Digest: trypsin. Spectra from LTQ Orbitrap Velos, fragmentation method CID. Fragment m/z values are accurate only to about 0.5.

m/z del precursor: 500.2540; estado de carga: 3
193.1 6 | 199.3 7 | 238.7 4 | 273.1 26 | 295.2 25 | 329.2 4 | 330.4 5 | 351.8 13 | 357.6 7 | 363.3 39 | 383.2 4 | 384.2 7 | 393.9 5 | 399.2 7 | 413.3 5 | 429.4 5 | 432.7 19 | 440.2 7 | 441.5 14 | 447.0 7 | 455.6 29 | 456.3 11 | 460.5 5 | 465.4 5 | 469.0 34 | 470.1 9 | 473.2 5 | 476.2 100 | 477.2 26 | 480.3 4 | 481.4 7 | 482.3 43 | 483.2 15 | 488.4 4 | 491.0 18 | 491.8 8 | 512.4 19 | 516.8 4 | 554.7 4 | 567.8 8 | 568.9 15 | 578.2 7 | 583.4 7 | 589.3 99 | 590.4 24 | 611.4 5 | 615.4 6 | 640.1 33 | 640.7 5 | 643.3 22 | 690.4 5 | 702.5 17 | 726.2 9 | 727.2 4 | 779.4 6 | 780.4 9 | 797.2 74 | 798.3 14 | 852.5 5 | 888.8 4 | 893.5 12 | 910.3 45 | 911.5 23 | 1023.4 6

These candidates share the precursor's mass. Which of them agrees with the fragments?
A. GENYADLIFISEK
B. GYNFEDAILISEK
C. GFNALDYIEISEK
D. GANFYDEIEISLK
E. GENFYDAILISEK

GYNFEDAILISEK (B).

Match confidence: 99%
Ions assigned:
- y3, 363.3
- y4, 476.2
- y4(2+), 238.7
- y5, 589.3
- y5(2+), 295.2
- y6, 702.5
- y6(2+), 351.8
- y11(2+), 640.1
- b4, 482.3
- b5, 611.4
- b6, 726.2
- b7, 797.2
- b7(2+), 399.2
- b8, 910.3
- b8(2+), 455.6
- b9, 1023.4
- b9(2+), 512.4
- b10(2+), 568.9
- a2, 193.1
- y4 iso1, 477.2
- b4 iso1, 483.2
- y5 iso1, 590.4
- b6 iso1, 727.2
- b7 iso1, 798.3